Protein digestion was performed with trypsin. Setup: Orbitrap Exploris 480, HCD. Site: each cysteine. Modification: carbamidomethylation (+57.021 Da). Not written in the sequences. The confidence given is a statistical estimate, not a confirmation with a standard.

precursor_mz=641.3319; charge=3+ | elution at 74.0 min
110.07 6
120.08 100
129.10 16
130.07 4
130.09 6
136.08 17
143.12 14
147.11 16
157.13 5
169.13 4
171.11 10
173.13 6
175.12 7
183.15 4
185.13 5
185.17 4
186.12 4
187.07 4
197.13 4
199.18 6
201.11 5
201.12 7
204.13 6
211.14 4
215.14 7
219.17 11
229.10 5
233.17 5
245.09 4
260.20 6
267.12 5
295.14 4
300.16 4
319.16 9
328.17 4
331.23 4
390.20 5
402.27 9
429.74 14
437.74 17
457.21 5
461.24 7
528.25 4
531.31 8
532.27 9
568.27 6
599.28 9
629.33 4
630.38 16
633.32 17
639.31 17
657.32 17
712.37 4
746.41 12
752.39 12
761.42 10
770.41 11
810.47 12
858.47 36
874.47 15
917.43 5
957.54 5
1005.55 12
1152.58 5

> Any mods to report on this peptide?
Yep: oxidation on M10.

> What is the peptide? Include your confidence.
LGEGTGAALM[Oxidation]FPMVEAALK 99%

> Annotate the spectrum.
120.08 → imm F
129.10 → y1-H2O
130.09 → y1-NH3
143.12 → a2
147.11 → y1
157.13 → internal AL-CO
171.11 → b2
185.13 → internal AL
187.07 → internal GE
201.11 → internal PM-CO
229.10 → internal PM
260.20 → y2
300.16 → b3
328.17 → internal PMV
331.23 → y3
402.27 → y4
429.74 → y8++
457.21 → internal PMVE
528.25 → internal PMVEA
531.31 → y5
568.27 → b7-H2O
599.28 → internal PMVEAA
629.33 → a8
630.38 → y6
639.31 → b8-H2O
657.32 → b8
752.39 → b9-H2O
761.42 → y7
770.41 → b9
858.47 → y8
917.43 → b10
1005.55 → y9
1152.58 → y10

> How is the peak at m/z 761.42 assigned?
Assignment for m/z 761.42: y7, i.e. the last 7 residues (MVEAALK), charge 1+.